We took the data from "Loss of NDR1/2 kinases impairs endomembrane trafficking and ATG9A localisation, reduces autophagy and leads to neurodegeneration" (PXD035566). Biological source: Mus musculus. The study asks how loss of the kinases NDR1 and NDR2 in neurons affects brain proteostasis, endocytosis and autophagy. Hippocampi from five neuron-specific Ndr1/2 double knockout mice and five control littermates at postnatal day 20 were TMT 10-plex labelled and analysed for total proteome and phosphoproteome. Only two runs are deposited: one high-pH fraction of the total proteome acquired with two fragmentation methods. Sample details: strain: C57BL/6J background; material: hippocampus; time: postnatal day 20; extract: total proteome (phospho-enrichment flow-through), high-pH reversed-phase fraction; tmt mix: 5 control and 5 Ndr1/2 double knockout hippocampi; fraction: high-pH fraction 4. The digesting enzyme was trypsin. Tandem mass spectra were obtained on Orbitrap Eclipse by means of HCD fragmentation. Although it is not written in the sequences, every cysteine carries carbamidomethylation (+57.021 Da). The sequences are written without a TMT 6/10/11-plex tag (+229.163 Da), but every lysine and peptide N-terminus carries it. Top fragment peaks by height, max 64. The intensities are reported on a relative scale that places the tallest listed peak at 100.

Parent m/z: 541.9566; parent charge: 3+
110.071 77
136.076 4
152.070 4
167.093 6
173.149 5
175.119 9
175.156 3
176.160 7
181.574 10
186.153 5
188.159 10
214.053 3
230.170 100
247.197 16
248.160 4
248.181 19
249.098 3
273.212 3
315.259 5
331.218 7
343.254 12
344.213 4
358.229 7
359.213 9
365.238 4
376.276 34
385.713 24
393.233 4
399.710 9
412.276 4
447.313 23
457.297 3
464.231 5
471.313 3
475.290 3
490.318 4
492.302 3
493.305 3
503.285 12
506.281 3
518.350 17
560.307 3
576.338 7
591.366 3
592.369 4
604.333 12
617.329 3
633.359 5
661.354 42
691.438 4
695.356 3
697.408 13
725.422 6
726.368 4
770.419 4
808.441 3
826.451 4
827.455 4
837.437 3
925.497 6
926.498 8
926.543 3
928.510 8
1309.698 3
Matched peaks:
376.28 y1
697.41 y4
826.45 y5
343.25 b1
503.29 b2
604.33 b3
661.35 b4
399.71 b5^2
464.23 b6^2
808.44 y5-H2O
315.26 a1
475.29 a2
576.34 a3
633.36 a4
110.07 imm(H)
136.08 imm(Y)
230.17 whole tag
Assignment: LCTGHEYASK
P(correct): 95%
Alternatives: nothing close
Modified residues: only the fixed ones
Monoisotopic mass: 1622.8492 Da
Error: -0.8 ppm
Explained intensity: 54%
Bond coverage: 7 of 9
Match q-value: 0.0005
Protein: calcium/calmodulin-dependent protein kinase (Camk2b, Q8BL41)
Precursor neutral mass: 1622.848 Da
Residues the ladder does not order: Y7-S9